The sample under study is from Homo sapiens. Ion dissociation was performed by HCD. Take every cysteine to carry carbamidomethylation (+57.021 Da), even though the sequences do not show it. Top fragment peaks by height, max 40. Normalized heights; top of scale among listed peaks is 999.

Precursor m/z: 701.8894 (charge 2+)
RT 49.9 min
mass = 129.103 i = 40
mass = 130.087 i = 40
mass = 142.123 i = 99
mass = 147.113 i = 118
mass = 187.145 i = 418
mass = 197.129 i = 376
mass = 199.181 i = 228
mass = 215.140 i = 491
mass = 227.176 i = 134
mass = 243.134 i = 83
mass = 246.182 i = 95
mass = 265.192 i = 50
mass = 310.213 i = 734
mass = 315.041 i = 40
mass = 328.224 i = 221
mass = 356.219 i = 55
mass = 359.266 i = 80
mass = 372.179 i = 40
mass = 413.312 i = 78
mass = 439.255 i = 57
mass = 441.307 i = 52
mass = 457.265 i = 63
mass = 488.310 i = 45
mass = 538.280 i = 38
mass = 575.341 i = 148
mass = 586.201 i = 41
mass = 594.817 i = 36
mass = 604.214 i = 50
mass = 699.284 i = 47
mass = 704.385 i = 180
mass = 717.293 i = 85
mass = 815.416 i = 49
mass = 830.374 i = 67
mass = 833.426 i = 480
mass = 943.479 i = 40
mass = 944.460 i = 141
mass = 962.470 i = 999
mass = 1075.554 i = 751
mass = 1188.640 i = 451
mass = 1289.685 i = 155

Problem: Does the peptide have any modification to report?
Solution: No, none.

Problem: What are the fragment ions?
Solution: y1-H2O (129.10), y1-NH3 (130.09), y1 (147.11), a2 (187.15), b2-H2O (197.13), internal LL-CO (199.18), b2 (215.14), internal LL (227.18), internal LE (243.13), y2 (246.18), b3-H2O (310.21), b3 (328.22), internal LLE (356.22), y3 (359.27), internal LEE (372.18), a4 (413.31), b4 (441.31), internal TLLE (457.27), y4 (488.31), y9(2+) (538.28), y5 (575.34), y10(2+) (594.82), y6 (704.39), y7-H2O (815.42), y7 (833.43), y8-H2O (944.46), y8 (962.47), y9 (1075.55), y10 (1188.64), y11 (1289.69)

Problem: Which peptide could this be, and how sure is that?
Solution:
1) ITLLEEESEIVK	very strong, 99%

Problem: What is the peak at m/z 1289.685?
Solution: m/z 1289.685 = y11; the last 11 residues (TLLEEESEIVK), charge 1+.

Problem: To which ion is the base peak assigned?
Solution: The m/z 962.470 peak is y8, meaning the last 8 residues (EEESEIVK), charge 1+.